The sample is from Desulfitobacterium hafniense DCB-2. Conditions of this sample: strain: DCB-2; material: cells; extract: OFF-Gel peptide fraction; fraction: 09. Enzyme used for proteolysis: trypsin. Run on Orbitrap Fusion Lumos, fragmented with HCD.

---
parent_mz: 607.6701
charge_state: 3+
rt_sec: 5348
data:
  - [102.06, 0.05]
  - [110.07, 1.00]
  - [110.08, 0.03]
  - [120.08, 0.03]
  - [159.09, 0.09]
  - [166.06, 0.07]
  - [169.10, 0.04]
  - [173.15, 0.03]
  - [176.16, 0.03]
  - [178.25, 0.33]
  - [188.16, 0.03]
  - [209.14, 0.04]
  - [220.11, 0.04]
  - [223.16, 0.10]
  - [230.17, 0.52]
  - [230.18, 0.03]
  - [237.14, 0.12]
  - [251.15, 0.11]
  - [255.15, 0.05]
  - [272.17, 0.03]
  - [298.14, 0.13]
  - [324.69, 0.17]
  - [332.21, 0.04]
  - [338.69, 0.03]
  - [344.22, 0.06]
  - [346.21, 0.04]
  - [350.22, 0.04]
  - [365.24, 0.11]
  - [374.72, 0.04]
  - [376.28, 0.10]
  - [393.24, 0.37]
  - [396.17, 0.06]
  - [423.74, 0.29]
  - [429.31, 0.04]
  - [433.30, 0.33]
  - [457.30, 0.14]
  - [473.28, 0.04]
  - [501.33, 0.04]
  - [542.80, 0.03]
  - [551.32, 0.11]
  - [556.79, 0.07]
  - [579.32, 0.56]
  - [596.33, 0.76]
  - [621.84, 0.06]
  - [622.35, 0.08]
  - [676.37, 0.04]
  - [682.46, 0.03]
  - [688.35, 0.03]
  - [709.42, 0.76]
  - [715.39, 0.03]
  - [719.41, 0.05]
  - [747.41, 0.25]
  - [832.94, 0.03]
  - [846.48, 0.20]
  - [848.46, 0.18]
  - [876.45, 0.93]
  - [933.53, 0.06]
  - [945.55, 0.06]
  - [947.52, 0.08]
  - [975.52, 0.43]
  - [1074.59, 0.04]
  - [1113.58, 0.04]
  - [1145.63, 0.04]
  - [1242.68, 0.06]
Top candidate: [TMT6plex]-YWPAEVHLM[Dioxidation]GK[TMT6plex]
Assignment confidence: fairly high
Mods: a TMT 6/10/11-plex tag on the N-terminus, dioxidation on M9 and a TMT 6/10/11-plex tag on K11
Formula: C79[13C]8H131N17[15N]2O21S
Matched intensity: 83%
Cleavages seen: 10 of 10
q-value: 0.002
From protein: Methionine--tRNA ligase (metG, B8FY31)
Residues: 247-257
Ion assignments: y1 376.28; y2 433.30; y3 596.33; y4 709.42; y5 846.48; y5++ 423.74; y6 945.55; y6++ 473.28; y7 1074.59; y8 1145.63; y9 1242.68; y9++ 621.84; b1 393.24; b2 579.32; b3 676.37; b4 747.41; b5 876.45; b6 975.52; b7++ 556.79; a1 365.24; a2 551.32; a4 719.41; a5 848.46; a6 947.52; int. PA 169.10; int. VH-CO 209.14; int. HL-CO 223.16; int. VH 237.14; int. HL 251.15; int. PAE 298.14; int. VHL 350.22; immonium E 102.06; immonium H 110.07; immonium W 159.09; tag ion 230.17; y9++ iso1 622.35